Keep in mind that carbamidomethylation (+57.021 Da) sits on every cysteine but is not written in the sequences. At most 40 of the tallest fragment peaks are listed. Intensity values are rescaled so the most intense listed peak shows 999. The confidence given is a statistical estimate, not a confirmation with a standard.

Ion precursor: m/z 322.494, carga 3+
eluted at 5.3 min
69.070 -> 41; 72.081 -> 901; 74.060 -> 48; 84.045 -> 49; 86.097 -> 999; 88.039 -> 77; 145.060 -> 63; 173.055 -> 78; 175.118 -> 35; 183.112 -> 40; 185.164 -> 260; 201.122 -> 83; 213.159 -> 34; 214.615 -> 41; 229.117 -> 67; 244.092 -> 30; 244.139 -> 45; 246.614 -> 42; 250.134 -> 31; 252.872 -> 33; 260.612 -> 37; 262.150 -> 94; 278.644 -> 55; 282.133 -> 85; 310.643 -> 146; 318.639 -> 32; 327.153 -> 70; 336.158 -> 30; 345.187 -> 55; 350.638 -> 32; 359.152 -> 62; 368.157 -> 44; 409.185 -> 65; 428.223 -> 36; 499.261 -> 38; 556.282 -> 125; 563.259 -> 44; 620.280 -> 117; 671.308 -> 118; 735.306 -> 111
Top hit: VIDGATM(ox)SR [0.95]
PTMs: oxidation on M7 | Formula: C38H68N12O15S | Monoisotopic mass: 964.4648 Da | Share of listed intensity explained: 80% | Cleavages seen: 4 of 8 | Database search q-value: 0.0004 | Protein match: Lipoamide acyltransferase component of branched-chain alpha-keto acid dehydrogenase complex, mitochondrial (Dbt, P53395) | Species: Mus musculus | Neutral mass: 964.460 Da
Assigned peaks:
69.070 -> 41 = n/a; 72.081 -> 901 = imm V; 74.060 -> 48 = imm T; 84.045 -> 49 = n/a; 86.097 -> 999 = imm L/I; 88.039 -> 77 = imm D; 145.060 -> 63 = internal-DG-CO; 173.055 -> 78 = internal-DG; 175.118 -> 35 = y1; 183.112 -> 40 = n/a; 185.164 -> 260 = a2; 201.122 -> 83 = internal-ID-CO; 213.159 -> 34 = b2; 214.615 -> 41 = n/a; 229.117 -> 67 = internal-ID; 244.092 -> 30 = internal-DGA; 244.139 -> 45 = y2-H2O; 246.614 -> 42 = y4-H2O(2+); 250.134 -> 31 = n/a; 252.872 -> 33 = n/a; 260.612 -> 37 = n/a; 262.150 -> 94 = y2; 278.644 -> 55 = n/a; 282.133 -> 85 = y5-H2O(2+); 310.643 -> 146 = y6-H2O(2+); 318.639 -> 32 = n/a; 327.153 -> 70 = n/a; 336.158 -> 30 = n/a; 345.187 -> 55 = y3-CH4SO; 350.638 -> 32 = n/a; 359.152 -> 62 = n/a; 368.157 -> 44 = y7-H2O(2+); 409.185 -> 65 = y3; 428.223 -> 36 = n/a; 499.261 -> 38 = n/a; 556.282 -> 125 = n/a; 563.259 -> 44 = y5-H2O; 620.280 -> 117 = y6-H2O; 671.308 -> 118 = n/a; 735.306 -> 111 = y7-H2O

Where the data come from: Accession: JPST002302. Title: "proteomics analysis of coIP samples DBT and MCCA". This one is from Mus musculus. Sample conditions: genotype: wild type; treatment: anti-DBT antibody pull-down. The protease used was trypsin. Data were collected with HCD fragmentation on Q Exactive.